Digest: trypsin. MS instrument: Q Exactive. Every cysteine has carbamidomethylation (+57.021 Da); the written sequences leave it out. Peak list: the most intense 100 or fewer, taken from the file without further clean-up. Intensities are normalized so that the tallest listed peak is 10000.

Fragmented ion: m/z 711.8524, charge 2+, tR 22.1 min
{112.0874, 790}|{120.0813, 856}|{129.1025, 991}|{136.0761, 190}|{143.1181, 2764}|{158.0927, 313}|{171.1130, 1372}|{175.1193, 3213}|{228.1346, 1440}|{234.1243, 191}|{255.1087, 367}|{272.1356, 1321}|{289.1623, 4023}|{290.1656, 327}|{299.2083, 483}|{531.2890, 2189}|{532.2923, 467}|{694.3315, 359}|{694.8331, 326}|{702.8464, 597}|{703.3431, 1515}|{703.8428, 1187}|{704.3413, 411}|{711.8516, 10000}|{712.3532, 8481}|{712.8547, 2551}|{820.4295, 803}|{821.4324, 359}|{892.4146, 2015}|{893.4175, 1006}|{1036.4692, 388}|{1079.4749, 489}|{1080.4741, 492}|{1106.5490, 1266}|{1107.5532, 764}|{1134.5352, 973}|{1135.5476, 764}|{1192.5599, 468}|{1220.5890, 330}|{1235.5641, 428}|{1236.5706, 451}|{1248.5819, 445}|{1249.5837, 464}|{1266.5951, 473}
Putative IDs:
  AVGVSLNNDLENR and a sodium ion in place of a proton (+21.982 Da), position not fixed by the fragments [low, 40%]
Peaks accounted for: 711.8516 parent 2+ | 712.3532 parent 2+ isotope | 289.1623 y(2) | 175.1193 y(1) | 143.1181 a(2) | 712.8547 parent 2+ 2nd isotope | 531.2890 y(4) | 892.4146 b(9) | 703.3431 parent-NH3 2+ | 228.1346 b(3) | 171.1130 b(2) | 272.1356 y(2)-NH3 | 1106.5490 a(11) | 703.8428 parent-NH3 2+ isotope | 893.4175 b(9) isotope | 1134.5352 b(11) | 112.0874 Imm-R-NH3 | 1107.5532 a(11) isotope | 1135.5476 b(11) isotope | 702.8464 parent-H2O 2+ | 1080.4741 y(9)-NH3 isotope | 1079.4749 y(9)-NH3 | 532.2923 y(4) isotope | 1249.5837 b(12) isotope | 1236.5706 y(11)-NH3 isotope | 1248.5819 b(12) | 1235.5641 y(11)-NH3 | 704.3413 parent-NH3 2+ 2nd isotope | 1220.5890 a(12) | 290.1656 y(2) isotope | 158.0927 y(1)-NH3